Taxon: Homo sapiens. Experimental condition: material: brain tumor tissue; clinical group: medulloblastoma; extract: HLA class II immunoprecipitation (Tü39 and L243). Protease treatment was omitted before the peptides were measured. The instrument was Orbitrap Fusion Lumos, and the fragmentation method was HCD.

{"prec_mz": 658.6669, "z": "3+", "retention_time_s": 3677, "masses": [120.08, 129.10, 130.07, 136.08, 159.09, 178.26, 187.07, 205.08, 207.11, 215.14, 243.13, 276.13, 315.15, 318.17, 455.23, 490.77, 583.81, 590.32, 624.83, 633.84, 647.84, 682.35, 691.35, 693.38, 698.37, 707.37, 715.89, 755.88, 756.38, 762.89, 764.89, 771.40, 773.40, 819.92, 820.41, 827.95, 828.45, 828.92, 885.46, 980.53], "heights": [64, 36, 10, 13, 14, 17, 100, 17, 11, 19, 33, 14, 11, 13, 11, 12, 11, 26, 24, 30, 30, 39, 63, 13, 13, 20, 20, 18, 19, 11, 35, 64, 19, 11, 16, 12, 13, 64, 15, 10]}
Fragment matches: y2 205.08, y3 318.17, b9 980.53, b9^2 490.77, b10^2 583.81, b11^2 647.84, b12^2 691.35, b13^2 764.89, b14^2 828.92, b15^2 885.46, y2-H2O 187.07, b12-H2O^2 682.35, b13-H2O^2 755.88, b13-NH3^2 756.38, b14-H2O^2 819.92, b14-NH3^2 820.41, internal LE-CO 215.14, internal LE 243.13, internal FQ 276.13, internal QW 315.15, immonium F 120.08, immonium W 159.09
Candidates, best first:
* DPKGNRIAQWQSFQLEG [fairly confident]
PTMs: none | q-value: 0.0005 | Protein's organism: Homo sapiens | Neutral mass: 1972.979 Da | Stretches of unproven order: D1-Q9, E16-G17